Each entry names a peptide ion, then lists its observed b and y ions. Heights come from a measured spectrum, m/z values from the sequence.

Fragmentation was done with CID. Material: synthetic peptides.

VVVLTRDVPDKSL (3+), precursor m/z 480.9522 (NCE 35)
621.86;999 [y11++]  559.31;301 [y5]  441.77;172 [b8++]
572.32;172 [y10++]  199.14;140 [b2]  280.16;107 [y5++]
655.38;107 [b12++]  515.78;86 [y9++]  671.39;75 [y12++]
783.47;64 [b7]  392.24;43 [b7++]  298.21;32 [b3]
882.54;32 [b8]  334.73;21 [b6++]  411.30;21 [b4]
462.26;21 [y4]  547.81;21 [b10++]  773.40;21 [y7]
465.26;11 [y8++]  512.34;11 [b5]

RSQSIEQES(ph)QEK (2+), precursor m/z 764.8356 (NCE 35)
701.36;999 [b6]  643.27;939 [y10++]  572.32;689 [b5]
958.46;639 [b8]  829.42;529 [b7]  571.21;330 [y4]
686.79;320 [y11++]  1070.44;260 [y8]  957.36;200 [y7]
1382.56;190 [b11]  691.78;180 [b11++]  700.25;150 [y5]
244.14;140 [b2]  459.23;140 [b4]  404.21;120 [y3]
1157.47;110 [y9]  627.26;60 [b10++]  1285.53;60 [y10]
276.16;40 [y2]  479.18;40 [y7++]  1253.52;40 [b10]

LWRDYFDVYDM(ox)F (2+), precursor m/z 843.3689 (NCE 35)
1095.53;999 [b8]  591.21;390 [y4]  1258.59;390 [b9]
881.43;260 [b6]  760.83;240 [b11++]  996.46;210 [b7]
1373.62;190 [b10]  687.31;150 [b10++]  428.15;120 [y3]
313.12;110 [y2]  690.28;110 [y5]  805.31;110 [y6]
734.36;100 [b5]  786.83;60 [y11++]  952.38;60 [y7]
456.27;50 [b3]  1230.47;50 [y9]  571.30;40 [b4]
1386.57;40 [y10]  1115.44;30 [y8]  629.80;20 [b9++]
300.17;10 [b2]  693.79;10 [y10++]

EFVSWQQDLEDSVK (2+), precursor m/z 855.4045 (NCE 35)
1334.62;999 [y11]  1061.51;870 [y9]  933.45;623 [y8]
717.35;612 [y12++]  805.39;569 [y7]  667.81;483 [y11++]
1247.59;462 [y10]  577.28;365 [y5]  448.24;247 [y4]
624.30;204 [y10++]  690.37;183 [y6]  777.36;172 [b6]
333.21;150 [y3]  1377.60;129 [b11]  649.30;118 [b5]
790.88;107 [y13++]  905.42;107 [b7]  376.19;97 [b3]
1020.44;97 [b8]  277.12;86 [b2]  1133.53;86 [b9]
1262.57;86 [b10]  1563.70;86 [b13]  463.22;64 [b4]
531.26;64 [y9++]  1433.69;64 [y12]  1464.63;54 [b12]
467.23;32 [y8++]  1580.76;32 [y13]  246.18;21 [y2]

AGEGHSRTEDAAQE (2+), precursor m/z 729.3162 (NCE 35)
655.79;999 [b13++]  1182.51;260 [b12]  591.76;250 [b12++]
600.77;190 [y11++]  1040.44;150 [b10]  556.24;120 [b11++]
1111.48;110 [b11]  925.41;100 [b9]  1006.44;90 [y9]
520.72;70 [b10++]  258.11;60 [b3]  452.19;50 [b5]
695.32;50 [b7]  693.80;40 [y13++]  276.12;30 [y2]
533.22;30 [y5]  665.29;30 [y12++]  796.37;30 [b8]
347.16;20 [y3]  572.25;20 [y10++]  1143.50;20 [y10]
463.21;10 [b9++]  763.31;10 [y7]  919.41;10 [y8]

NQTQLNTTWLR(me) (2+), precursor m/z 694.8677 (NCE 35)
1146.63;999 [y9]  917.52;649 [y7]  804.44;639 [y6]
1045.58;490 [y8]  585.30;300 [b5]  243.11;270 [b2]
488.30;240 [y3]  589.35;220 [y4]  302.22;150 [y2]
637.85;130 [y10++]  472.22;110 [b4]  1200.60;110 [b10]
344.16;90 [b3]  573.82;90 [y9++]  901.44;80 [b8]
690.39;70 [y5]  1087.52;60 [b9]  800.39;50 [b7]
459.26;30 [y7++]  523.29;30 [y8++]  345.70;10 [y5++]

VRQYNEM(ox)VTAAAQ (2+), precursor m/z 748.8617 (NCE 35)
675.83;999 [b12++]  1279.61;460 [b11]  640.31;410 [b11++]
1350.65;390 [b12]  1208.57;310 [b10]  1036.49;210 [b8]
1137.54;160 [b9]  461.24;110 [y5]  699.33;90 [y12++]
937.42;90 [b7]  289.15;80 [y3]  604.79;80 [b10++]
360.19;70 [y4]  560.30;70 [y6]  661.34;70 [b5]
707.34;70 [y7]  218.11;50 [y2]  547.30;40 [b4]
1241.55;30 [y11]  790.38;20 [b6]  836.38;20 [y8]
950.42;20 [y9]  256.18;10 [b2]  469.21;10 [b7++]

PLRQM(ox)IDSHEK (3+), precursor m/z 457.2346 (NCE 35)
435.73;999 [b7++]  580.28;430 [y9++]  636.82;390 [y10++]
612.30;340 [b10++]  438.20;200 [y7++]  615.27;150 [y5]
500.25;130 [y4]  364.68;120 [y6++]  321.67;110 [b5++]
547.77;110 [b9++]  642.34;90 [b5]  276.16;80 [y2]
378.22;60 [b6++]  413.21;40 [y3]  728.36;40 [y6]
147.11;30 [y1]  211.14;30 [b2]  502.23;30 [y8++]
248.16;20 [b4++]  250.63;20 [y4++]  367.25;20 [b3]
479.24;20 [b8++]  495.30;20 [b4]  870.45;20 [b7]

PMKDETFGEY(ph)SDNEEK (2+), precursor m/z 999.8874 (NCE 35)
951.36;999 [y15++]  1150.39;190 [y9]  885.84;170 [y14++]
964.33;140 [y7]  849.38;130 [b7]  926.83;110 [b15++]
1297.46;90 [y10]  1480.53;90 [b12]  519.24;70 [y4]
1035.45;70 [b9]  1398.51;70 [y11]  1642.58;70 [y13]
472.22;60 [b4]  601.27;50 [b5]  721.30;50 [y6]
1278.47;50 [b10]  906.40;40 [b8]  1527.55;40 [y12]
702.31;30 [b6]  1723.62;30 [b14]  357.20;20 [b3]
634.27;20 [y5]  797.79;20 [b13++]  862.31;20 [b14++]
405.20;10 [y3]  453.70;10 [b8++]  1594.58;10 [b13]

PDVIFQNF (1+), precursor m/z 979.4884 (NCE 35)
700.37;999 [b6]  814.41;639 [b7]  572.31;470 [b5]
555.26;430 [y4]  425.24;240 [b4]  312.16;130 [b3]
668.34;100 [y5]  767.41;90 [y6]  408.19;80 [y3]
280.13;20 [y2]

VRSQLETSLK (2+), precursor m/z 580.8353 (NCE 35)
1014.56;999 [b9]  713.39;855 [b6]  448.28;683 [y4]
901.47;552 [b8]  905.49;276 [y8]  814.44;237 [b7]
260.20;171 [y2]  347.23;158 [y3]  471.27;118 [b4]
256.18;79 [b2]  343.21;79 [b3]  531.30;79 [y9++]
690.40;79 [y6]  507.78;66 [b9++]  584.35;66 [b5]
357.20;53 [b6++]  407.72;53 [b7++]  451.24;53 [b8++]
818.46;39 [y7]  453.25;13 [y8++]